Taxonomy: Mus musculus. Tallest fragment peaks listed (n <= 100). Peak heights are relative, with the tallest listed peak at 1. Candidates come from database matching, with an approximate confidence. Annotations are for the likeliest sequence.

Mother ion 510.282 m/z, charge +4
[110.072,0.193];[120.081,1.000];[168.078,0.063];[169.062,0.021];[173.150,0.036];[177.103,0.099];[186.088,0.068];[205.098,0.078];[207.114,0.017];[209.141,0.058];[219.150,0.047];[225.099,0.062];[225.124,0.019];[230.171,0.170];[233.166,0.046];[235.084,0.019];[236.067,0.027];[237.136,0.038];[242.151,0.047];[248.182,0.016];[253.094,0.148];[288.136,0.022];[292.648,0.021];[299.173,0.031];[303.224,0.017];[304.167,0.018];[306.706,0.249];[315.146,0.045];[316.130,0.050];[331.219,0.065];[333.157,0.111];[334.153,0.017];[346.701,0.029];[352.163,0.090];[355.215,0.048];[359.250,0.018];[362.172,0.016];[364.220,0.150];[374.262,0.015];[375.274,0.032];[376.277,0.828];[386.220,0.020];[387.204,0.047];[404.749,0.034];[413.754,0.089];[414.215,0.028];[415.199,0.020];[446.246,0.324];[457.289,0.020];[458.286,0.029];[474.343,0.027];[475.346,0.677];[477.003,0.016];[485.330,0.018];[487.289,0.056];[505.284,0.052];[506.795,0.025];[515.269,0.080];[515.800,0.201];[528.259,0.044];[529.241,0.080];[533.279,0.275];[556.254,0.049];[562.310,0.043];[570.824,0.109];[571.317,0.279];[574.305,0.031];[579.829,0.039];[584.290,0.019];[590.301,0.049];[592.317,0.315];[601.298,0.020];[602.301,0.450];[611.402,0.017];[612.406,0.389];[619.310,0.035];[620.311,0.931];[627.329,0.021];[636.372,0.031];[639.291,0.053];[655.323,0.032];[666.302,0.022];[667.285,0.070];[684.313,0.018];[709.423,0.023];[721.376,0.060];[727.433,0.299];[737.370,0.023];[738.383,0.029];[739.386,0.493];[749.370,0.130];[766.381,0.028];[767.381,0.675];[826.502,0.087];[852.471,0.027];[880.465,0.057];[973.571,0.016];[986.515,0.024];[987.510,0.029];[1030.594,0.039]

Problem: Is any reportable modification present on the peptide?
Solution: Yes, it is modified: a TMT 6/10/11-plex tag on the N-terminus, deamidation on N2 and a TMT 6/10/11-plex tag on K14.

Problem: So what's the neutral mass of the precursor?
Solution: (m/z − 1.00728) × 4 = 2037.099 Da.

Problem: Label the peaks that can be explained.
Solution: F immonium (120.08); b4 (620.31); y1 (376.28); y2 (475.35); b5 (767.38); a5 (739.39); b4-H2O (602.30); y3 (612.41); b2 (446.25); a4 (592.32); y4 (727.43); y8-NH3++ (571.32); b3 (533.28); y3++ (306.71); y7++ (515.80); H immonium (110.07); whole tag (230.17); y4++ (364.22); internal DH (253.09); b5-H2O (749.37); internal QGF (333.16); y8-H2O++ (570.82); internal GF-CO (177.10); internal VDH (352.16); y5++ (413.75); y5 (826.50); b3-H2O (515.27); internal GF (205.10); internal QG (186.09); b1 (331.22); internal DH-CO (225.10); internal HV-CO (209.14); b6 (880.47); y6++ (487.29); a3 (505.28); y4-H2O++ (355.22); internal IQ (242.15); y8++ (579.83); y7 (1030.59); internal HV (237.14); y5-H2O++ (404.75); y9++ (636.37); internal IQG (299.17); a6 (852.47); y7-H2O++ (506.80); y4-H2O (709.42); internal GFV (304.17); y1-NH3 (359.25); a1 (303.22); y6 (973.57); internal FVD (362.17)

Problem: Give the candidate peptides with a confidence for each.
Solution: [TMT6plex]-TN[Deamidated]SSFIQGFVDHVK[TMT6plex]
Confidence: 99%
Not ruled out: none close

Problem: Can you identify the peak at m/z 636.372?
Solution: You are looking at y9++ at m/z 636.372, which corresponds to the last 9 residues (IQGFVDHVK), charge 2+.

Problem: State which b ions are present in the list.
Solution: b1, b2, b3, b4, b5 and b6.

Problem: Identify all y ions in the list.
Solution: y1, y2, y3, y4, y5, y6, y7, y8 and y9.

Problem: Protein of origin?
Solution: Prosaposin (Psap, Q61207), residues 213 to 226.